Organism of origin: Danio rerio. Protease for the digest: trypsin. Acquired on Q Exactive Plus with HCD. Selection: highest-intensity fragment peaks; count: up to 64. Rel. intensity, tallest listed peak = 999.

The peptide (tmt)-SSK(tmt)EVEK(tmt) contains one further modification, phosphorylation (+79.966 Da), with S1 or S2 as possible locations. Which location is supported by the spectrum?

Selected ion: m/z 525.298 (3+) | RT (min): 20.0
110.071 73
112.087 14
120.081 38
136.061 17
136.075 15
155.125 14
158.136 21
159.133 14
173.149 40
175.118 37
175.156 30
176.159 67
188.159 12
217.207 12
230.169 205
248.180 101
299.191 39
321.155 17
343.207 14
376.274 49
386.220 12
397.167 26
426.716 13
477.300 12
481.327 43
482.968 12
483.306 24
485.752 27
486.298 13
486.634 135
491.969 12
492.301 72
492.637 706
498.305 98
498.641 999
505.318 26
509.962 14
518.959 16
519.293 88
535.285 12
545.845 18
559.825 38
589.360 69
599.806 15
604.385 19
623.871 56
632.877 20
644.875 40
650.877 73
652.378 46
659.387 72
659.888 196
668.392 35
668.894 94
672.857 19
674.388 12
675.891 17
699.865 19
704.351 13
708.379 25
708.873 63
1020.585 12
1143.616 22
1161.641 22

Site: S1. Peptide: (tmt)-S(ph)SK(tmt)EVEK(tmt). Ion(s) b1 at 397.167 and y6(2+) at 589.360: match for S1, no match for S2.

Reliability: very likely, 95%
Matched peaks: [(376.274, "y1"), (505.318, "y2"), (604.385, "y3"), (545.845, "y5(2+)"), (589.360, "y6(2+)"), (397.167, "b1"), (485.752, "b4(2+)"), (535.285, "b5(2+)"), (599.806, "b6(2+)"), (386.220, "b2-H3PO4"), (486.298, "b5-H3PO4(2+)"), (492.637, "precursor-H3PO4(3+)"), (519.293, "precursor-H2O(3+)"), (230.169, "intact tag")]